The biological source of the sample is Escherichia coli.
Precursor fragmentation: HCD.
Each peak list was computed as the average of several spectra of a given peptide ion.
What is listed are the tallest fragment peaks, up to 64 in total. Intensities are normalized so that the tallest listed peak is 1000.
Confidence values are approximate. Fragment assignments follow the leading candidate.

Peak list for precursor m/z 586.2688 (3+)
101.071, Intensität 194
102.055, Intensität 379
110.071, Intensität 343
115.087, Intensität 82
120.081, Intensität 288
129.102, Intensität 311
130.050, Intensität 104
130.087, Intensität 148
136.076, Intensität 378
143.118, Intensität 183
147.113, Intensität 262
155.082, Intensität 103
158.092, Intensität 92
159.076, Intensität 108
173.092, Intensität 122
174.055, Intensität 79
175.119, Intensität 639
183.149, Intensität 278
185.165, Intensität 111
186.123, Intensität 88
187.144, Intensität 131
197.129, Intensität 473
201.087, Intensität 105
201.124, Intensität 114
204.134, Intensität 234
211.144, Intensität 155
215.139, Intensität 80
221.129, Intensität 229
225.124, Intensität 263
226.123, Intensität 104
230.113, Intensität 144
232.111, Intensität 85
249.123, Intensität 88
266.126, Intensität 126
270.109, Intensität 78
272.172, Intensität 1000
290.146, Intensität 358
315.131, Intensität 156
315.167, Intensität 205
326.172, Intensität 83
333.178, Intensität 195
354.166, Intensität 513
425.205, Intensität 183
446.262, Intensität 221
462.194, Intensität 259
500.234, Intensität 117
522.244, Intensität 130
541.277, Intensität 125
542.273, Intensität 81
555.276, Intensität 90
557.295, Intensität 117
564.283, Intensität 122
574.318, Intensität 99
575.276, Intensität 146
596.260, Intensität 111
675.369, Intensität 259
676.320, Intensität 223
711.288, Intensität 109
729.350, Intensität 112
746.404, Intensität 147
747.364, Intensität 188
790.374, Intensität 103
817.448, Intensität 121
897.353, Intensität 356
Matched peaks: 175.119 is y1; 290.146 is y2; 462.194 is y4; 575.276 is y5; 676.320 is y6; 747.364 is y7; 266.126 is b3; 596.260 is b6; 711.288 is b7; 897.353 is b9; 158.092 is y1-NH3; 729.350 is y7-H2O; 101.071 is a2; 110.071 is H immonium
ID: AGHC(cam)GIDADIATLGDDR 99%
Chemical formula: C70H113N23O28S
Explained intensity: 26%
Bond coverage: 10 of 16
Protein: Phosphoribosylformylglycinamidine synthase (purL, P15254)
Residues: 900-916